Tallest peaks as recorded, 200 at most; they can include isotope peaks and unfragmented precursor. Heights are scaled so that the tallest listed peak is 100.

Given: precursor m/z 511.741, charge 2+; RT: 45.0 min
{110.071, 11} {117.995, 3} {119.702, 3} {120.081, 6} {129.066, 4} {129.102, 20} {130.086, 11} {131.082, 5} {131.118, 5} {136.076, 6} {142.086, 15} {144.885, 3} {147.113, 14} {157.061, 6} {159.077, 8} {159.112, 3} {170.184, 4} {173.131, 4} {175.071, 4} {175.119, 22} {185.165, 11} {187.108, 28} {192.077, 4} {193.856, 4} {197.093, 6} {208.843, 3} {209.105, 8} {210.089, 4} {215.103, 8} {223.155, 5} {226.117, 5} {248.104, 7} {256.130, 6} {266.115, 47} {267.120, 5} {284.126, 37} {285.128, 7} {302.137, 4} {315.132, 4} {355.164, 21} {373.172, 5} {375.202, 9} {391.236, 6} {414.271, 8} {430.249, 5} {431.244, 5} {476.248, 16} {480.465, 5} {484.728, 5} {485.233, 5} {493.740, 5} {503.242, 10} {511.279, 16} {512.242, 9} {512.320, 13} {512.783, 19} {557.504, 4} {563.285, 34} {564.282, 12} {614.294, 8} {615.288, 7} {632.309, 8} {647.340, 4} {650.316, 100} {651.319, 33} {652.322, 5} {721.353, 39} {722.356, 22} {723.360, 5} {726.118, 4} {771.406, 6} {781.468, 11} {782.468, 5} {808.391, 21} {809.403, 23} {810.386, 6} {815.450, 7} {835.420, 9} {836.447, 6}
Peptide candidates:
1) (+27.99)-VSSASSTAER - 0.85
Elemental formula: C39H67N13O19
Monoisotopic mass: 1021.4676 Da
Matched intensity: 51%
Bonds covered: 7 of 9
Organism: Homo sapiens
Peak annotations: y1 at 175.119; y3 at 375.202; y4 at 476.248; y5 at 563.285; y6 at 650.316; y7 at 721.353; y8 at 808.391; b2 at 215.103; b3 at 302.137; b4 at 373.172; y6-H2O at 632.309; b2-H2O at 197.093; b3-H2O at 284.126; b4-H2O at 355.164; a2 at 187.108; prec-NH3++ at 503.242; SA-CO internal at 131.082; SS-H2O internal at 157.061; SA internal at 159.077; SS internal at 175.071; b3-H2O M+1 at 285.128; y6 M+1 at 651.319; y6 M+2 at 652.322; y7 M+1 at 722.356; y7 M+2 at 723.360

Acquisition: Organism: Homo sapiens. Conditions of this sample: material: immortalized podocytes, streptavidin pulldown; treatment: BioID bait Rac1; genotype: wild type. Digest: trypsin. The mass spectrometer used for acquisition was Orbitrap Fusion.